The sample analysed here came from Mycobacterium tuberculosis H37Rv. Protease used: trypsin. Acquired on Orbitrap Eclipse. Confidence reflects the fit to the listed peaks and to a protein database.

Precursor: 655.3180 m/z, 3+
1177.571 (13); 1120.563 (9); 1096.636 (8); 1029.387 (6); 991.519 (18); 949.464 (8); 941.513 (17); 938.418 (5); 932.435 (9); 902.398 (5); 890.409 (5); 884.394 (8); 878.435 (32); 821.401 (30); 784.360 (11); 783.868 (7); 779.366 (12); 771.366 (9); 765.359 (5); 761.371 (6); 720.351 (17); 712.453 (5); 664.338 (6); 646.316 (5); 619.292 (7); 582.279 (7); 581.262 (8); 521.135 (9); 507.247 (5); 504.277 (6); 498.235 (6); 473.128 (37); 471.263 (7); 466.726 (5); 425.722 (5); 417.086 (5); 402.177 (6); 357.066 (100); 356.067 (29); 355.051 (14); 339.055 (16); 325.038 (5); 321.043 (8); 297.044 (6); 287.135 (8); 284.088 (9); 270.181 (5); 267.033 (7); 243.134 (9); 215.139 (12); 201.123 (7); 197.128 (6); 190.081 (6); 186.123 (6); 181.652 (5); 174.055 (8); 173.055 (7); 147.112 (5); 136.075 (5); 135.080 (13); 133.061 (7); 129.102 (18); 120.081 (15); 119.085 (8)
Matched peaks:
ion	m/z
y1	147.11
y5	504.28
y7	720.35
y8	821.40
y9	949.46
y11	1177.57
b3	287.14
b5	498.24
b8	902.40
y1-H2O	129.10
y2-NH3	201.12
y9-NH3	932.44
y9-NH3^2	466.73
b8-H2O	884.39
Best match: QGTPNW(kyn)VDLQTTDQSAAK 0.85
PTMs: oxidation to kynurenine on W6
Precursor mass error: +2.0 ppm
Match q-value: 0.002
Protein match: Putative glyoxylase CFP32 (cfp32, P9WIR3)
Taxon: Mycobacterium tuberculosis
Neutral mass: 1962.932 Da
Order not fixed by the main ion series: Q1-T3, P4-N5, W6-V7, T12-D13, Q14-A17